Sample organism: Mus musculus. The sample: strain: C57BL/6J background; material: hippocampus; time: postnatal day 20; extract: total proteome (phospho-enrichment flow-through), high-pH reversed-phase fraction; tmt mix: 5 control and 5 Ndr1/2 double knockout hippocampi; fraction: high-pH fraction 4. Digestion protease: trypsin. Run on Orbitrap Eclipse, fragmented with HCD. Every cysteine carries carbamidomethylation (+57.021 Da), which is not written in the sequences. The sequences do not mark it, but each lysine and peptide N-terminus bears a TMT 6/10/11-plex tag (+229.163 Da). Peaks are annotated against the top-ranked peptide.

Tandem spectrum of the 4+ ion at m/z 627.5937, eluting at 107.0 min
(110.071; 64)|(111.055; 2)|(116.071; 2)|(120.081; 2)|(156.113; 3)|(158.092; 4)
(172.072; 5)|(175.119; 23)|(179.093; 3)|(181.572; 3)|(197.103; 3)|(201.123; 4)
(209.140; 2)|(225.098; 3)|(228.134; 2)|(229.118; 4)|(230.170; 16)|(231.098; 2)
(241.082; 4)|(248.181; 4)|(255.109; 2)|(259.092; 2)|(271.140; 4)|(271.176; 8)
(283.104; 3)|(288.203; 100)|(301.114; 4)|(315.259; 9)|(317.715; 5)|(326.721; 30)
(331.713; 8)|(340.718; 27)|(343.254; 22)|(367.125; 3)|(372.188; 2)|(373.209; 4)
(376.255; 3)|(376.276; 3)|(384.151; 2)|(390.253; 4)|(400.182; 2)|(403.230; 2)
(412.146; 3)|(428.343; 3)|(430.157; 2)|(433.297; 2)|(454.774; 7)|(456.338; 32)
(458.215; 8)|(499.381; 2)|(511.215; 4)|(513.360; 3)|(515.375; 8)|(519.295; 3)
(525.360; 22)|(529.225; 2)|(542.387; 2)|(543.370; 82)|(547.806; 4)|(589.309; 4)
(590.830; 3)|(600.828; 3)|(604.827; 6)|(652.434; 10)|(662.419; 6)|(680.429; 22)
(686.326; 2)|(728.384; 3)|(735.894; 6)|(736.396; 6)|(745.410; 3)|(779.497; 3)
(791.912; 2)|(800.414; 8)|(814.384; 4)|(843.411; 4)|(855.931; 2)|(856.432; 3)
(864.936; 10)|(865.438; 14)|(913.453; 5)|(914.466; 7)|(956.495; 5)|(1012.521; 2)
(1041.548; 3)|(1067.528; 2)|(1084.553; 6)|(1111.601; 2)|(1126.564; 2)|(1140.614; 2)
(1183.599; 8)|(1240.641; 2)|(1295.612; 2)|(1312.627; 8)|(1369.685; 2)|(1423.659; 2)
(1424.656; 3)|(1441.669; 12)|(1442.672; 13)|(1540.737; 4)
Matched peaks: {"y2": 288.203, "b3": 543.370, "immonium H": 110.071, "b2": 456.338, "b4²⁺": 340.718, "y1": 175.119, "b1": 343.254, "b4": 680.429, "b3-H2O": 525.360, "cleaved tag": 230.170, "y14²⁺ M+1": 865.438, "a4": 652.434, "y14²⁺": 864.936, "a1": 315.259, "internal DRW": 458.215, "b4-H2O²⁺": 331.713, "y13²⁺": 800.414, "a3": 515.375, "y2-NH3": 271.176, "b6²⁺": 454.774, "y15²⁺": 914.466, "y8-NH3": 1084.553, "y12²⁺ M+1": 736.396, "b9²⁺": 604.827, "b4-H2O": 662.419, "y12²⁺": 735.894, "y7-NH3": 956.495, "internal GN": 172.072, "internal LS": 201.123, "b5²⁺": 390.253, "y4": 589.309, "internal EE-H2O": 241.082, "internal EGN": 301.114, "y1-NH3": 158.092, "internal VE": 229.118, "y5²⁺": 373.209, "b8²⁺": 547.806, "y6-NH3": 843.411, "internal GNV": 271.140, "internal EGN-H2O": 283.104, "y14-NH3²⁺": 856.432, "a2": 428.343, "b5": 779.497, "y5-NH3": 728.384, "y5": 745.410, "b7²⁺": 519.295, "internal SH-CO": 197.103, "y9²⁺": 600.828, "internal SH": 225.098, "internal VQ": 228.134, "y14-H2O²⁺": 855.931, "internal EE-CO": 231.098, "internal EGNV": 400.182, "y3": 403.230, "internal EE": 259.092, "internal EEGN": 430.157}
Candidate: ILSHVEEGNVVQLDRWDLR (near certain, 99%)
Mass error: -1.5 ppm; Share of listed intensity explained: 79%; Backbone bonds with an ion: 15 of 18; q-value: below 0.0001; Protein match: Diacylglycerol kinase zeta (Dgkz, Q80UP3); Protein's organism: Mus musculus